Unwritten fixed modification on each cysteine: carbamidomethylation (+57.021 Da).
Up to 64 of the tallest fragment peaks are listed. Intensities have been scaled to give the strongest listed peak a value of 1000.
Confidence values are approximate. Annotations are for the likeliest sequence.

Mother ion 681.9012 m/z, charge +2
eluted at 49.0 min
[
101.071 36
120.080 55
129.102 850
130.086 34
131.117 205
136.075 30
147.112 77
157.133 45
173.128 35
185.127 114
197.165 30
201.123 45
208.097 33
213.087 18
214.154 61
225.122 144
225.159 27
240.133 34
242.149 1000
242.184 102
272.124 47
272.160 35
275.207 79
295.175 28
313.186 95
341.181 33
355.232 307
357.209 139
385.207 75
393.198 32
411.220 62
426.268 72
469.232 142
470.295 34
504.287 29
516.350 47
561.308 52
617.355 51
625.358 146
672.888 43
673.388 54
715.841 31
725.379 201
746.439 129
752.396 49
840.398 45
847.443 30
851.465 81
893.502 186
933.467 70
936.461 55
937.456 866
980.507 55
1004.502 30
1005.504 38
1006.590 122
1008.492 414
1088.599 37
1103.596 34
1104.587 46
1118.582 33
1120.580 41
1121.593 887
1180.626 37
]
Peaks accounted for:
- y1, 147.112
- y2, 275.207
- y4, 516.350
- y6, 746.439
- y7, 893.502
- y8, 1006.590
- y9, 1121.593
- y9 2+, 561.308
- y10 2+, 625.358
- b2, 242.184
- b3, 357.209
- b4, 470.295
- b5, 617.355
- b7, 847.443
- b9, 1088.599
- y1-H2O, 129.102
- y1-NH3, 130.086
- y9-H2O, 1103.596
- y9-NH3, 1104.587
- b2-NH3, 225.159
- precursor-H2O 2+, 672.888
- precursor-NH3 2+, 673.388
- immonium Q, 101.071
- immonium F, 120.080
Peptide candidates:
- LKDLFTELQKK (99%)
Mass error: -2.9 ppm
Bond coverage: 8 of 10
Measured neutral mass: 1361.788 Da
Residues whose order the peaks leave open: T6-E7, L8-Q9

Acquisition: This sample is of Homo sapiens origin. enzyme=trypsin. The method of fragmentation was HCD.